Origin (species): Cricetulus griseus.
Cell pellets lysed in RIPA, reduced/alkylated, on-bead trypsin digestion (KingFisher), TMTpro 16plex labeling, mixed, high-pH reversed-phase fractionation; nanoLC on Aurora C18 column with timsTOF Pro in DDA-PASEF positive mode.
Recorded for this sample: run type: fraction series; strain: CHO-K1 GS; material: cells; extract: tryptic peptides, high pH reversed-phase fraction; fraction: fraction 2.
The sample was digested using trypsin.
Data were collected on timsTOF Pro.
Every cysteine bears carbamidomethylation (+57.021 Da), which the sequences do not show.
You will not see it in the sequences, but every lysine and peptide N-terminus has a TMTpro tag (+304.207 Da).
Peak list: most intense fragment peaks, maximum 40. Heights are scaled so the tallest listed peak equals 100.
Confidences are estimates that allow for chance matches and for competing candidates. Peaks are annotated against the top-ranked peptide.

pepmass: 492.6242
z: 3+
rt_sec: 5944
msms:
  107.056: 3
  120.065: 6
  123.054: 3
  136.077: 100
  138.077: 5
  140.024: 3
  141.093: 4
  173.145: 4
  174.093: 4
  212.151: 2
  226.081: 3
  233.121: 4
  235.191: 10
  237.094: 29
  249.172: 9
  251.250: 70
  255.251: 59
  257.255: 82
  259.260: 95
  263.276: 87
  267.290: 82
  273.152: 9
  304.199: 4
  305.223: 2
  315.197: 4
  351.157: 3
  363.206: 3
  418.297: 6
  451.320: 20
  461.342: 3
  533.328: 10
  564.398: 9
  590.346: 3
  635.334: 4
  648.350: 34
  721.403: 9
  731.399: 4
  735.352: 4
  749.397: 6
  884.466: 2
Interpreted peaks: 136.077 = Imm-Y, 418.297 = b1, 451.320 = y1, 533.328 = b2, 564.398 = y2, 648.350 = b3, 721.403 = a4, 749.397 = b4
Rank 1: LDDTYIK (confidence 0.99)
Modified residues: only the fixed ones | Molecular formula: C55[13C]14H112N10[15N]4O20 | Precursor mass error: -1.4 ppm | Measured neutral mass: 1474.851 Da | Residues whose order the peaks leave open: none